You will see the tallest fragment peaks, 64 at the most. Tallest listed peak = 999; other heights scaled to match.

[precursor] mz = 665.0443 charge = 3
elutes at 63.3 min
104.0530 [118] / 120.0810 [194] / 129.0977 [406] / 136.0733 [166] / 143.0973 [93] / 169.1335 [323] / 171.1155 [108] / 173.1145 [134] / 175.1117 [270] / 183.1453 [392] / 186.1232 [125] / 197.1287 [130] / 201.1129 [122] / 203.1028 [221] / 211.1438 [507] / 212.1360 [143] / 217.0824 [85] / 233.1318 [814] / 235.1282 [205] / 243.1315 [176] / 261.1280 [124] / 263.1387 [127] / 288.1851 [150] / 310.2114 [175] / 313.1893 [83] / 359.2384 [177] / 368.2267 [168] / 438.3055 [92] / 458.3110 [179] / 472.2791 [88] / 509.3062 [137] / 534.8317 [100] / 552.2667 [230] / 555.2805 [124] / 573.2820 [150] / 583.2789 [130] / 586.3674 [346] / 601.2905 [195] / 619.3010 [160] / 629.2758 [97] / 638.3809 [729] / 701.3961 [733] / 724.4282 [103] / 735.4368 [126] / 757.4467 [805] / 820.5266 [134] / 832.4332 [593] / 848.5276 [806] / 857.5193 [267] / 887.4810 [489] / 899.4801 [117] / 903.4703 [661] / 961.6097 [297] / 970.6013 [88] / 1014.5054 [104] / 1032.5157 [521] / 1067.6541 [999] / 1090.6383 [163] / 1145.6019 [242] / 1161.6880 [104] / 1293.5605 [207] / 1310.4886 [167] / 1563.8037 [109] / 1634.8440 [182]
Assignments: y_3 +AIR 359.2384, y_4 +V 458.3110, y_5 +Q 586.3674, y_6 +D 701.3961, y_7 +M 832.4332, y_8 +A 903.4703, y_9 +E 1032.5157, y_10 +L 1145.6019, b_4 438.3055, b_6 +AE 638.3809, b_7 +P 735.4368, b_7++ 368.2267, b_8 +I 848.5276, b_9 +L 961.6097, b_10 +E 1090.6383, b_11 +A 1161.6880, y_9-H2O 1014.5054, b_4-NH3++ 211.1438, a_8 820.5266, internal PLV 310.2114, immonium M 104.0530
Candidate peptides: {"KPLVAEPILEAMDQVAIR": "99%"}
Modified residues: none
Chemical formula: C89H153N23O26S
Theoretical neutral mass: 1992.1078 Da
Mass error: +1.6 ppm
Intensity explained: 42%
Cleavages seen: 11 of 17

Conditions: Cleavage enzyme: trypsin.